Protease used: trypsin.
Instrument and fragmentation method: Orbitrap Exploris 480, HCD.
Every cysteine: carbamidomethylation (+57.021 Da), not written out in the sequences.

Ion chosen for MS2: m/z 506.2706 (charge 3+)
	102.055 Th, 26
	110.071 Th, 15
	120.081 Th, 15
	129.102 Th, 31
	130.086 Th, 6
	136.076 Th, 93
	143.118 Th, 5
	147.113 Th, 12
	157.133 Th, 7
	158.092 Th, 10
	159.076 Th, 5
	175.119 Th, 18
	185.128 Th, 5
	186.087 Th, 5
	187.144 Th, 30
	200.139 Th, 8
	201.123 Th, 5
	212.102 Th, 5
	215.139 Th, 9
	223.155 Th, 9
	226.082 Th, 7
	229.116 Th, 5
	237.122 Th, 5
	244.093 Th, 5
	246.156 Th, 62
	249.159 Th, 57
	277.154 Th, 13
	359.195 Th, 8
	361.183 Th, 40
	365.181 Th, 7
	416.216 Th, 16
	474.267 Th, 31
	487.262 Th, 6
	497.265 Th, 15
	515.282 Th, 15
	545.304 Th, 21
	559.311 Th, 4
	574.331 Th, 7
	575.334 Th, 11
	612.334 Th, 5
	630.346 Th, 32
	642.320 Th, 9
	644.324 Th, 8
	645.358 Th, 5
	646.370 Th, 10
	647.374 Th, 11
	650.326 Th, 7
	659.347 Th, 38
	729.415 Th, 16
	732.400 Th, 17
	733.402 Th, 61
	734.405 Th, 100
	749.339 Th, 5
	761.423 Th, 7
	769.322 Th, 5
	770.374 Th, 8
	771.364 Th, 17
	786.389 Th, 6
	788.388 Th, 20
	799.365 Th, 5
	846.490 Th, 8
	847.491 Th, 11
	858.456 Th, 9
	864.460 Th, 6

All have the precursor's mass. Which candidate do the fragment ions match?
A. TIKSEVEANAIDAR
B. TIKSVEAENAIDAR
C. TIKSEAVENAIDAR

Choose C, TIKSEAVENAIDAR.

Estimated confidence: 99%
Peak identities:
102.055,immonium E
158.092,y1-17
175.119,y1
187.144,a2
215.139,b2
246.156,y2
361.183,y3
416.216,int KSEA
474.267,y4
545.304,y5
559.311,b5
612.334,b6-18
630.346,b6
642.320,y6-17
659.347,y6
729.415,b7
770.374,y7-18
771.364,y7-17
788.388,y7
858.456,b8